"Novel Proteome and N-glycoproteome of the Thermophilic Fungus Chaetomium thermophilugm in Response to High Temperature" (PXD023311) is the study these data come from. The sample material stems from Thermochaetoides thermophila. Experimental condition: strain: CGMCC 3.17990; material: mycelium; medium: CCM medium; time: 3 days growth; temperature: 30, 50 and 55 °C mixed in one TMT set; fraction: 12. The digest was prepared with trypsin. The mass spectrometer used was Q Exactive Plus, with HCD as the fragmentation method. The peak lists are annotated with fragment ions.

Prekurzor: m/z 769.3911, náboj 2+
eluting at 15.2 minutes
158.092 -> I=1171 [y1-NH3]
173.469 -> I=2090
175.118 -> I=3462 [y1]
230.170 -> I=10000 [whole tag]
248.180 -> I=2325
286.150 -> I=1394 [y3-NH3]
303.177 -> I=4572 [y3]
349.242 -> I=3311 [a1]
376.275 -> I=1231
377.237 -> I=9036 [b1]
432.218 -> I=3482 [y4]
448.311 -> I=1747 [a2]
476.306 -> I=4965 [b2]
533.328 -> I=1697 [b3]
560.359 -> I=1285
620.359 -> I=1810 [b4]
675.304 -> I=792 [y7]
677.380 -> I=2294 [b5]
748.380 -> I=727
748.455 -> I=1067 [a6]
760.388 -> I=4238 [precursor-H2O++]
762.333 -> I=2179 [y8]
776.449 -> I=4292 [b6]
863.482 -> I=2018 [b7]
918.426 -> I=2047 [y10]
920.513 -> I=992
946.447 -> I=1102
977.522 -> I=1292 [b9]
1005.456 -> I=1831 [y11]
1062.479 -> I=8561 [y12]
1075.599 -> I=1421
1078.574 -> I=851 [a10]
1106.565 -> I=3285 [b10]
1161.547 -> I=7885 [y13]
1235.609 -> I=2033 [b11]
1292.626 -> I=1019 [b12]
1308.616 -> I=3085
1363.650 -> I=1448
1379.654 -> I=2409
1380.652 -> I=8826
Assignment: (tmt)-FVGSGVSGGEEGAR
Certainty: 99%
PTMs: a TMT 6/10/11-plex tag on the N-terminus | Calculated monoisotopic mass: 1536.7735 Da | Matched intensity: 77% | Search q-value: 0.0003 | Protein match: 6-phosphogluconate dehydrogenase, decarboxylating (CTHT_0060270, G0SEZ8) | Location: 161-174 | Precursor neutral mass: 1536.768 Da | Order not shown by the fragments: none